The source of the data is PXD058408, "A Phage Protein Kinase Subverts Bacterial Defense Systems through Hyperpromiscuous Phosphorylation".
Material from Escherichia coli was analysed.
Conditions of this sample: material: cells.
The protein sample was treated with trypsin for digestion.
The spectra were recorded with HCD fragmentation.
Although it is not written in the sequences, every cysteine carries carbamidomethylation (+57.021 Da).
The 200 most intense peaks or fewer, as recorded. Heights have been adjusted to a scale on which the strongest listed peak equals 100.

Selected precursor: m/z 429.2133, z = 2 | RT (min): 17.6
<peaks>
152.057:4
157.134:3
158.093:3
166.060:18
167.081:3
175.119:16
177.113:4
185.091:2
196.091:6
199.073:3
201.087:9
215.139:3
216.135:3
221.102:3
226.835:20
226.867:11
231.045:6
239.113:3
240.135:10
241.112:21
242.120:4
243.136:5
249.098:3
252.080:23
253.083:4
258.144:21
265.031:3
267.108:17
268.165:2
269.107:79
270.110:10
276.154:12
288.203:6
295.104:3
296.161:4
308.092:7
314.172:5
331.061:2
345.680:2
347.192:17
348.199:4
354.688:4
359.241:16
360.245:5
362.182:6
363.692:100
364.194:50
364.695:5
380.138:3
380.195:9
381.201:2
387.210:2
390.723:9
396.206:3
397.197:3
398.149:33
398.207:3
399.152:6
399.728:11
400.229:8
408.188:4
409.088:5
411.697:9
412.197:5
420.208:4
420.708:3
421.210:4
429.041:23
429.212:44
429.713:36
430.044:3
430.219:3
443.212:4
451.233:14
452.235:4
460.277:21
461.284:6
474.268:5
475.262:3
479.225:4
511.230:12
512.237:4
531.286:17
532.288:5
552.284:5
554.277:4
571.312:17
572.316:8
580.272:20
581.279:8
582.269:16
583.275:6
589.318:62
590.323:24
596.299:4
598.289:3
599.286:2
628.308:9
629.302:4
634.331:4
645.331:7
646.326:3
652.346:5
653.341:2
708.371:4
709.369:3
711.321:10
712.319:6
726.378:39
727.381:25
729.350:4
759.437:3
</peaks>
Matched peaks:
276.154 → y2 +EK
347.192 → y3 +A
460.277 → y4 +L
589.318 → y5 +E
726.378 → y6 +H
363.692 → y6²⁺
269.107 → b2 +MH
398.149 → b3 +E
511.230 → b4 +L
582.269 → b5 +A
258.144 → y2-H2O
571.312 → y5-H2O
708.371 → y6-H2O
354.688 → y6-H2O²⁺
380.138 → b3-H2O
241.112 → a2
554.277 → a5
420.208 → precursor-H2O²⁺
429.212 → precursor²⁺
201.087 → internal-AE
215.139 → internal-EL-CO
239.113 → internal-HE-CO
243.136 → internal-EL
249.098 → internal-HE-H2O
267.108 → internal-HE
296.161 → internal-ELA-H2O
314.172 → internal-ELA
362.182 → internal-HEL-H2O
380.195 → internal-HEL
443.212 → internal-ELAE
270.110 → b2 iso1
364.194 → y6²⁺ iso1
364.695 → y6²⁺ iso2
381.201 → internal-HEL iso1
399.152 → b3 iso1
420.708 → precursor-H2O²⁺ iso1
429.713 → precursor²⁺ iso1
430.219 → precursor²⁺ iso2
461.284 → y4 iso1
512.237 → b4 iso1
572.316 → y5-H2O iso1
583.275 → b5 iso1
590.323 → y5 iso1
709.369 → y6-H2O iso1
727.381 → y6 iso1
Peptide call: MHELAEK
Conf.: very high
PTMs: none
Calculated mass: 856.4113 Da
Explained intensity: 64%
Bonds covered: 5 of 6
Taxon: Escherichia coli
Measured neutral mass: 856.412 Da
Order not shown by the fragments: E6-K7